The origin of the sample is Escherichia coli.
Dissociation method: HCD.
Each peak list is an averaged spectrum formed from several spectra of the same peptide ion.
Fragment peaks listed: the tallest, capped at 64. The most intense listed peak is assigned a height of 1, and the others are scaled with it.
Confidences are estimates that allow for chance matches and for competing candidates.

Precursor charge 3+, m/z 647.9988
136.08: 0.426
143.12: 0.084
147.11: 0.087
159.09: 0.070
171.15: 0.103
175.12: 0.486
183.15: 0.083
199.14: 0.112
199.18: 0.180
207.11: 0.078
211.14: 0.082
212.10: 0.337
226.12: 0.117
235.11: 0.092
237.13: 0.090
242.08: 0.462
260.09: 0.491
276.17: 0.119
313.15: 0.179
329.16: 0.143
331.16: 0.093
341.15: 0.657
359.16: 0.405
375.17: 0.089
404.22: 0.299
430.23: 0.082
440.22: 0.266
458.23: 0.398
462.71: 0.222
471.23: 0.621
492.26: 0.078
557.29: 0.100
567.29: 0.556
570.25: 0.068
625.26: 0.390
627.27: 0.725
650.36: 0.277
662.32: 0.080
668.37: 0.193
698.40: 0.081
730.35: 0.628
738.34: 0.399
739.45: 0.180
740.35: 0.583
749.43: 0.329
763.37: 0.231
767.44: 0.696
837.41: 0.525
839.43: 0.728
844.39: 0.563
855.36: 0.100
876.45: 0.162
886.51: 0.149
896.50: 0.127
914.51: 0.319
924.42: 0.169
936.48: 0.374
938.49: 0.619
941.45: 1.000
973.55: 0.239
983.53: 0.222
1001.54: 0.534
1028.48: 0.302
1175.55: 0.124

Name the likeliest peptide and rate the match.
EATRPLVFSPNYYQTR
Confidence in the match: very strong
Lower-ranked matches: none

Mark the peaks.
* 175.12 = y1 +R
* 276.17 = y2 +T
* 404.22 = y3 +Q
* 567.29 = y4 +Y
* 730.35 = y5 +Y
* 844.39 = y6 +N
* 941.45 = y7 +P
* 471.23 = y7++
* 1028.48 = y8 +S
* 1175.55 = y9 +F
* 668.37 = b6
* 767.44 = b7 +V
* 914.51 = b8 +F
* 1001.54 = b9 +S
* 924.42 = y7-NH3
* 462.71 = y7-NH3++
* 650.36 = b6-H2O
* 749.43 = b7-H2O
* 896.50 = b8-H2O
* 983.53 = b9-H2O
* 739.45 = a7
* 886.51 = a8
* 973.55 = a9
* 183.15 = int PL-CO
* 207.11 = int FS-CO
* 211.14 = int PL
* 212.10 = int PN
* 235.11 = int FS
* 375.17 = int PNY
* 136.08 = imm. Y

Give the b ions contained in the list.
b6, b7, b8 and b9.